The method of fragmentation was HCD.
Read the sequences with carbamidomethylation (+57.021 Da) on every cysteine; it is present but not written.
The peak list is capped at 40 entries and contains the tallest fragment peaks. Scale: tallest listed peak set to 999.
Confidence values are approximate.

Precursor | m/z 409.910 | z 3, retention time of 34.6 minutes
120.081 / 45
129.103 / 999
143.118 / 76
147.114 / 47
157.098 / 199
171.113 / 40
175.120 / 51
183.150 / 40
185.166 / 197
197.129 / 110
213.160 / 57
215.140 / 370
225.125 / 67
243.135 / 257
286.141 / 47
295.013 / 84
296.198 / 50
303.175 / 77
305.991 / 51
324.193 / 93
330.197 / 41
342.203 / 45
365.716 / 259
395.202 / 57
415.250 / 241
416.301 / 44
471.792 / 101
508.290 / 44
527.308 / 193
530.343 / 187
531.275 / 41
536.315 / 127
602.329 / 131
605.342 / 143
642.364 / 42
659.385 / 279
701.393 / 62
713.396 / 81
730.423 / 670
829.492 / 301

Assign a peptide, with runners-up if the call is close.
1. GVELVAENLRK (prob. 99%)

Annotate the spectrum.
147.114 = y1, 416.301 = y3, 530.343 = y4, 659.385 = y5, 330.197 = y5^2, 730.423 = y6, 365.716 = y6^2, 829.492 = y7, 415.250 = y7^2, 471.792 = y8^2, 536.315 = y9^2, 157.098 = b2, 286.141 = b3, 642.364 = y5-17, 713.396 = y6-17, 527.308 = y9-18^2, 129.103 = a2, 143.118 = internal VA-28, 171.113 = internal VA, 185.166 = internal LV-28, 213.160 = internal LV, 215.140 = internal EL-28, 225.125 = internal EL-18, 243.135 = internal EL, 324.193 = internal VEL-18, 342.203 = internal VEL

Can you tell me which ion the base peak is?
Peak m/z 129.103 -> a2: the first 2 residues (GV), charge 1+, minus CO.

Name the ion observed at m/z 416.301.
m/z 416.301: y3, the last 3 residues (LRK), charge 1+.

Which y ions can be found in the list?
y1, y3, y4, y5, y6, y7, y8 and y9.